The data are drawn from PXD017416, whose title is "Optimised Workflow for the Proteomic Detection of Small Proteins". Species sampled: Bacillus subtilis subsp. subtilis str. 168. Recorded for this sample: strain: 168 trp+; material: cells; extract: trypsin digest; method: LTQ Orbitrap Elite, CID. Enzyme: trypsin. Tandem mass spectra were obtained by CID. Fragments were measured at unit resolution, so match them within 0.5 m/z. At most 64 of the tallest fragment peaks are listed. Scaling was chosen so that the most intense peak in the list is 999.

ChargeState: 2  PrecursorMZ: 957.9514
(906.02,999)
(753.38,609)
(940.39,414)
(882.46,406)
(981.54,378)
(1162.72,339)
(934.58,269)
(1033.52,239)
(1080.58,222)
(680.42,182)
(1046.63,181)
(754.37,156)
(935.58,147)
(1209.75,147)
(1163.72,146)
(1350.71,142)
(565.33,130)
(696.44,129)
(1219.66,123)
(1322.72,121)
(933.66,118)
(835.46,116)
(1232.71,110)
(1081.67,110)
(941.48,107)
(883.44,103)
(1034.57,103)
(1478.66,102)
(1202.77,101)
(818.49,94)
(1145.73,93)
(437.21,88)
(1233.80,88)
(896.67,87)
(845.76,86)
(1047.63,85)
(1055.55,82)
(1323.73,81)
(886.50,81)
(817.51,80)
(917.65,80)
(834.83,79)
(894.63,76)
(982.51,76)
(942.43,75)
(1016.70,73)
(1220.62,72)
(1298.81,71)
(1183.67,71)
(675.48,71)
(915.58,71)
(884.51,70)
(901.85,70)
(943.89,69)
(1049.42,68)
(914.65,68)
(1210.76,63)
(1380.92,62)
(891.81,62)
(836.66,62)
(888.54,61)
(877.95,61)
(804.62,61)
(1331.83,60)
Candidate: (cam)-GFTTELEVVEGMQFDR, probability 65%
Observed mass: 1913.888 Da
Fragment assignments:
  437.21 y3
  565.33 y4
  696.44 y5
  753.38 y6
  754.37 y6 iso1
  817.51 b7-H2O
  818.49 y14-H2O²⁺ or b7-NH3
  835.46 b7
  836.66 b7 iso1
  882.46 y7
  883.44 y7 iso1
  934.58 b8
  935.58 b8 iso1
  981.54 y8
  982.51 y8 iso1
  1033.52 b9
  1034.57 b9 iso1
  1080.58 y9
  1081.67 y9 iso1
  1162.72 b10
  1163.72 b10 iso1
  1209.75 y10
  1210.76 y10 iso1
  1219.66 b11
  1220.62 b11 iso1
  1322.72 y11
  1323.73 y11 iso1
  1350.71 b12
  1478.66 b13